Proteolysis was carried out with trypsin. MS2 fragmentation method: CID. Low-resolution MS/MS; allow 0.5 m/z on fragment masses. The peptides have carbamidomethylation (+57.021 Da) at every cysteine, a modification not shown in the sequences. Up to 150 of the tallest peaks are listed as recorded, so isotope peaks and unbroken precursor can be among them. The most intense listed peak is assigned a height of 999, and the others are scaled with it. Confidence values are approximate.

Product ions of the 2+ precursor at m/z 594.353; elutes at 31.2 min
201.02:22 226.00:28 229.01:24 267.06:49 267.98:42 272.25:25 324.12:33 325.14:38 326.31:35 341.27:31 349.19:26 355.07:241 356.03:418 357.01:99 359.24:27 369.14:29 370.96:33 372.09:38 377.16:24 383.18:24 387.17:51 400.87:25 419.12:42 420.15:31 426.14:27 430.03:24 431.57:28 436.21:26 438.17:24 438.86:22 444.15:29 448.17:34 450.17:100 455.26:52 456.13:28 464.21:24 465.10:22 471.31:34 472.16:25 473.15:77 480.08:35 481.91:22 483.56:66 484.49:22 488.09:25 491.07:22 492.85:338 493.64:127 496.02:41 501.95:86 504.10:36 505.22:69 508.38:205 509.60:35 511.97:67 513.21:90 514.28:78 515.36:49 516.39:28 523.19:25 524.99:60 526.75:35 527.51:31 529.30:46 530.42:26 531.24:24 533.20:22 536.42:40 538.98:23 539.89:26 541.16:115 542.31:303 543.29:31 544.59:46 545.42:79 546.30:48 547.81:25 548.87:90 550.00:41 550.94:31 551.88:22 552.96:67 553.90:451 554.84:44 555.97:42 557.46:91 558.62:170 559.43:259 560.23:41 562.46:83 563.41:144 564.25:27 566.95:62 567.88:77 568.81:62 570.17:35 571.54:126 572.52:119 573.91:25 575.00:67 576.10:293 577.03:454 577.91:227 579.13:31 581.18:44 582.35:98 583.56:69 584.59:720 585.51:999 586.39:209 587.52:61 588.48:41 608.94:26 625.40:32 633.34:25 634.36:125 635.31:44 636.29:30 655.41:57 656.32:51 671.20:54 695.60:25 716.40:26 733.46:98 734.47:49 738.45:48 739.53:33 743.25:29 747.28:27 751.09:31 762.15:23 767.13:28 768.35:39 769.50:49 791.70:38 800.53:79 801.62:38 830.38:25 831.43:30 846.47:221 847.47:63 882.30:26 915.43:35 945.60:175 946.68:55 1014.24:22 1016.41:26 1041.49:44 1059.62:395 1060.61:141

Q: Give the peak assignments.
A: 349.19: y(3), 450.17: y(4), 563.41: y(5), 634.36: y(6), 733.46: y(7), 846.47: y(8), 945.60: y(9), 1059.62: y(10), 455.26: b(4), 625.40: b(6), 738.45: b(7), 536.42: b(5)-H2O, 585.51: p-H2O++, 564.25: y(5) iso1, 635.31: y(6) iso1, 734.47: y(7) iso1, 847.47: y(8) iso1, 946.68: y(9) iso1, 1060.61: y(10) iso1

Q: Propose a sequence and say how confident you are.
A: KNVIVAITSDK
ID confidence: 99%

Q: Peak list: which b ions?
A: b4, b6 and b7.

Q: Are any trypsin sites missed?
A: missed=1; after K1.

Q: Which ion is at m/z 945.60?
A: m/z 945.60 is assigned as y(9), that is, the last 9 residues (VIVAITSDK), charge 1+.